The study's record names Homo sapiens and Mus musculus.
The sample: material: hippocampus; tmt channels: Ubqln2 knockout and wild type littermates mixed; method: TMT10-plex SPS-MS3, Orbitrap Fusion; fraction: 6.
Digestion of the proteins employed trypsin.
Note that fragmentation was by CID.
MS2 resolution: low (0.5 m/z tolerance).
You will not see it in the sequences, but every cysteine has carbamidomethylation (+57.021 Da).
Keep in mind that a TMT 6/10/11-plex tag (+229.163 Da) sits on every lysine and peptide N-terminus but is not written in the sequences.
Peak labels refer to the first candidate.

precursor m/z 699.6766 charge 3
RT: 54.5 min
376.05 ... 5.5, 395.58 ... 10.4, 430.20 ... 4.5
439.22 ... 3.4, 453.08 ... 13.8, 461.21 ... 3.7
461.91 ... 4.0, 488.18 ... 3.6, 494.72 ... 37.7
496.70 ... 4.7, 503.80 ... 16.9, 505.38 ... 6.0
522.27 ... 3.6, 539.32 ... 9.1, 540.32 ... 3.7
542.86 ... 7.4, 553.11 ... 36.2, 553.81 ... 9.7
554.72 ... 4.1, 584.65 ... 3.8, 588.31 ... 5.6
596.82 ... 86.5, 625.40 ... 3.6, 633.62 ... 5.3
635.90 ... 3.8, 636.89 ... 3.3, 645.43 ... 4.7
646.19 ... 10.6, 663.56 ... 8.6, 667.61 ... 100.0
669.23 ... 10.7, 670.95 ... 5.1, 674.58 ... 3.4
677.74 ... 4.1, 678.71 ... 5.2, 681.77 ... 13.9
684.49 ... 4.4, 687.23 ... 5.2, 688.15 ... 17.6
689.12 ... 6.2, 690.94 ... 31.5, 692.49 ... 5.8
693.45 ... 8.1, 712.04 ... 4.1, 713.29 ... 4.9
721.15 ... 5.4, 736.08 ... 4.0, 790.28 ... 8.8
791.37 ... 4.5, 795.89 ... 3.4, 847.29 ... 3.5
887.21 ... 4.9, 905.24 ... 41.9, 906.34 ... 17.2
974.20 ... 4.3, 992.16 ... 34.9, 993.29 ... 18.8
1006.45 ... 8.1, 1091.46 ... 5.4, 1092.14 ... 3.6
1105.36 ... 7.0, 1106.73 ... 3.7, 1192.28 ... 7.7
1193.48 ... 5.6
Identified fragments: 721.15 y6 | 905.24 y8 +PS | 453.08 y8(2+) | 992.16 y9 +S | 496.70 y9(2+) | 1091.46 y10 +V | 690.94 b5 | 790.28 b6 +V | 1006.45 b8 +SE | 503.80 b8(2+) | 1105.36 b9 +V | 553.11 b9(2+) | 1192.28 b10 +S | 596.82 b10(2+) | 887.21 y8-18 | 376.05 a2 | 395.58 b6(2+) or y7-18(2+) | 693.45 p-18(3+) | 791.37 b6 13C | 906.34 y8 13C | 993.29 y9 13C | 1193.48 b10 13C
Possible sequences:
#1 SSTSVVSEVSPSSETDNR, probability 90%
PTMs: only the fixed ones
Chemical formula: C81[13C]4H142N23[15N]O37
Backbone bonds with an ion: 6 of 17
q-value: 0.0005
Taxon: Mus musculus